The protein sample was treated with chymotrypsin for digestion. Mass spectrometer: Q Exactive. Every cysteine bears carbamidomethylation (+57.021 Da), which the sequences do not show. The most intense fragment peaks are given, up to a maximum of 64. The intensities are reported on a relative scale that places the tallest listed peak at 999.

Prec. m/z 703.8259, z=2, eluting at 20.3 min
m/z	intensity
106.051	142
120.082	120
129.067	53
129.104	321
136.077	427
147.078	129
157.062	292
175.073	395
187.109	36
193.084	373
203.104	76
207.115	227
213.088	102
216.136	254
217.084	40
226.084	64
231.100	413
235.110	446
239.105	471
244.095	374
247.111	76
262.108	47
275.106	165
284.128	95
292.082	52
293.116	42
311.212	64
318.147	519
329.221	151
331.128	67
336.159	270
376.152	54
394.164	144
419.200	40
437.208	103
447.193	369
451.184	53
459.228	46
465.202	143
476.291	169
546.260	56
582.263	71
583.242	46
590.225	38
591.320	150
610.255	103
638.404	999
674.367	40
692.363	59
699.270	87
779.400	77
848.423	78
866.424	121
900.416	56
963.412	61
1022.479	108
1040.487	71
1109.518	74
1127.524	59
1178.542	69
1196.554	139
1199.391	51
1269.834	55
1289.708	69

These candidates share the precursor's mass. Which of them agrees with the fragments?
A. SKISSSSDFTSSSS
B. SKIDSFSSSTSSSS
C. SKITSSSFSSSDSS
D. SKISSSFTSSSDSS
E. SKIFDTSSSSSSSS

Select E (SKIFDTSSSSSSSS). Matches among the b and y ions: 6 for A, 6 for B, 4 for C, 4 for D and 11 for E.

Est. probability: 99%
Identified fragments: 106.051 y1, 120.082 imm. F, 175.073 y2-H2O, 193.084 y2, 216.136 b2, 262.108 y3-H2O, 311.212 b3-H2O, 329.221 b3, 451.184 FDTS internal, 476.291 b4, 591.320 b5, 674.367 b6-H2O, 692.363 b6, 779.400 b7, 848.423 b8-H2O, 866.424 b8, 1022.479 b10-H2O, 1040.487 b10, 1109.518 b11-H2O, 1127.524 b11, 1196.554 b12-H2O